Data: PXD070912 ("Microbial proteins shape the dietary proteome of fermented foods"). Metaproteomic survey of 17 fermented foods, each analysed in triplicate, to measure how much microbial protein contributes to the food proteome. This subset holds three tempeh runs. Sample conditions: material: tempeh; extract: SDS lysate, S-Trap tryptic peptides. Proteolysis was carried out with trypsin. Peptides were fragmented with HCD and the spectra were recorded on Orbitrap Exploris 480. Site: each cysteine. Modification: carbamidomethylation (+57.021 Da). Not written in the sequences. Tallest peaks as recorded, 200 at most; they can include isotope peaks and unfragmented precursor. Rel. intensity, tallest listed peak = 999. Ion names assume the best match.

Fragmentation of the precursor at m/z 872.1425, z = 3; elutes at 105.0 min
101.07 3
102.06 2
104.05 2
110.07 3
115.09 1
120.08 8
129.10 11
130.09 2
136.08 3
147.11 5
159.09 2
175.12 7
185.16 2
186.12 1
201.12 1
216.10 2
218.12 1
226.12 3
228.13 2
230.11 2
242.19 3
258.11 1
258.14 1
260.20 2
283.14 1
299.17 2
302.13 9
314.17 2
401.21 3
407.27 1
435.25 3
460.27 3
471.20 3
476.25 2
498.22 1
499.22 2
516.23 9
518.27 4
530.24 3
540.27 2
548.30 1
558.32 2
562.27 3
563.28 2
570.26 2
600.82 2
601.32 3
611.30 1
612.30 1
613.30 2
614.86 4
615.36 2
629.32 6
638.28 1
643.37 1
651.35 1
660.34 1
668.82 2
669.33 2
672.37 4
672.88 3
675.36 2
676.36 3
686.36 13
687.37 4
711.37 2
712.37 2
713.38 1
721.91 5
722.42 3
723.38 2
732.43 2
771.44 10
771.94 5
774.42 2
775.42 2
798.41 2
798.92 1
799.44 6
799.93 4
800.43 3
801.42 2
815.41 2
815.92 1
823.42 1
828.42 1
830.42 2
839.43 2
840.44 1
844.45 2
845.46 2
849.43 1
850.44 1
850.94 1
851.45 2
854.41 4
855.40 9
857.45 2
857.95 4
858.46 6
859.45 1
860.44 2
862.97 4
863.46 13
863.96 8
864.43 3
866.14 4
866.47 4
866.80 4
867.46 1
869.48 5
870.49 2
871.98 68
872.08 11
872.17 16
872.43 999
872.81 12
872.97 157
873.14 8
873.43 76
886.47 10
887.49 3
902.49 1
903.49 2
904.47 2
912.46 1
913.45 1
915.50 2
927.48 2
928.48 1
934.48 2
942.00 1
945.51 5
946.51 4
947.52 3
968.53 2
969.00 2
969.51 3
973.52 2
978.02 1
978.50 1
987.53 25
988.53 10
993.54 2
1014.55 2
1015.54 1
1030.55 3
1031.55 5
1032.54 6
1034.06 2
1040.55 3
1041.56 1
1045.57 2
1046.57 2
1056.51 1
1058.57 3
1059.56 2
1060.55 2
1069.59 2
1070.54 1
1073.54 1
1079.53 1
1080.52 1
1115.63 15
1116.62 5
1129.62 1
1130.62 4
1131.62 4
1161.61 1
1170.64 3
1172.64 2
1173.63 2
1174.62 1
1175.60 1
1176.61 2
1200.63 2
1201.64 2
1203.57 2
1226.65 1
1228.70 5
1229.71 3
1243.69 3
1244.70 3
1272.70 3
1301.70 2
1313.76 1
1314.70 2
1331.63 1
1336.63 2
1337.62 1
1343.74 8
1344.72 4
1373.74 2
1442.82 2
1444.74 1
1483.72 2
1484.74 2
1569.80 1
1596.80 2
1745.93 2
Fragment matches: 147.11 -> y1; 548.30 -> y5; 732.43 -> y7; 869.48 -> y8; 435.25 -> y8++; 968.53 -> y9; 1069.59 -> y10; 1170.64 -> y11; 1301.70 -> y12; 651.35 -> y12++; 801.42 -> y22+++; 915.50 -> b8; 1200.63 -> b11; 600.82 -> b11++; 1444.74 -> b13; 1745.93 -> b16; 942.00 -> b17++; 1034.06 -> b19++; 129.10 -> y1-H2O; 130.09 -> y1-NH3; 258.14 -> y2-NH3; 643.37 -> y6-H2O; 815.41 -> b15-NH3++; 969.00 -> b18-NH3++; 1161.61 -> b22-H2O++; 185.16 -> a2; 1172.64 -> a11; 866.14 -> precursor-H2O+++; 101.07 -> imm Q; 102.06 -> imm E; 104.05 -> imm M; 110.07 -> imm H; 120.08 -> imm F; 601.32 -> b11++ iso1; 870.49 -> y8 iso1; 969.51 -> b18-NH3++ iso1; 1201.64 -> b11 iso1
Suggested sequence: VINDRFGIVEGLMTTVHAITATQK 0.90
Molecular formula: C115H192N32O35S; Intensity explained: 5%; Backbone bonds with an ion: 11 of 23; Residues the ladder does not order: V1-I2, N3-I8, V9-G11, A18-I19, T20-Q23
Probable co-eluting peptide: SGPQELVQQVLSGGWR/2 at m/z 870.96, with 175.12 -> y1; 499.22 -> b5; 562.27 -> y5; 612.30 -> b6; 675.36 -> y6; 774.42 -> y7; 839.43 -> b8; 902.49 -> y8